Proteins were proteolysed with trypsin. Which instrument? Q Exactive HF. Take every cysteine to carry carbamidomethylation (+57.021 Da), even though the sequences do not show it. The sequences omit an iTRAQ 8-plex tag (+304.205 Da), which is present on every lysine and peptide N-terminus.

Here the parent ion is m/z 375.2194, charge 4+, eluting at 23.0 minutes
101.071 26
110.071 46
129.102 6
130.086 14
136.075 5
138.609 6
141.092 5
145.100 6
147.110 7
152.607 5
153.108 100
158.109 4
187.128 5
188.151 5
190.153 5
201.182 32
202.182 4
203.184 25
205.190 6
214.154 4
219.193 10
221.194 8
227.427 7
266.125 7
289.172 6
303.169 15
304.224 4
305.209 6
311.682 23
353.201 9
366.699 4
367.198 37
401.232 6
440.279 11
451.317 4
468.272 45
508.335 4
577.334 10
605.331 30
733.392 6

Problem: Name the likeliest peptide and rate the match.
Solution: YHQIGSGK - 0.95

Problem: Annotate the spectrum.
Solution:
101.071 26 imm Q
110.071 46 imm H
129.102 6 unknown
130.086 14 unknown
136.075 5 imm Y
138.609 6 unknown
141.092 5 unknown
145.100 6 unknown
147.110 7 unknown
152.607 5 unknown
153.108 100 unknown
158.109 4 unknown
187.128 5 unknown
188.151 5 unknown
190.153 5 unknown
201.182 32 unknown
202.182 4 unknown
203.184 25 unknown
205.190 6 unknown
214.154 4 unknown
219.193 10 unknown
221.194 8 unknown
227.427 7 unknown
266.125 7 unknown
289.172 6 unknown
303.169 15 b2++
304.224 4 unknown
305.209 6 cleaved tag
311.682 23 unknown
353.201 9 unknown
366.699 4 unknown
367.198 37 b3++
401.232 6 unknown
440.279 11 a1
451.317 4 y1
468.272 45 b1
508.335 4 y2
577.334 10 a2
605.331 30 b2
733.392 6 b3

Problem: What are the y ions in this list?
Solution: y1 and y2.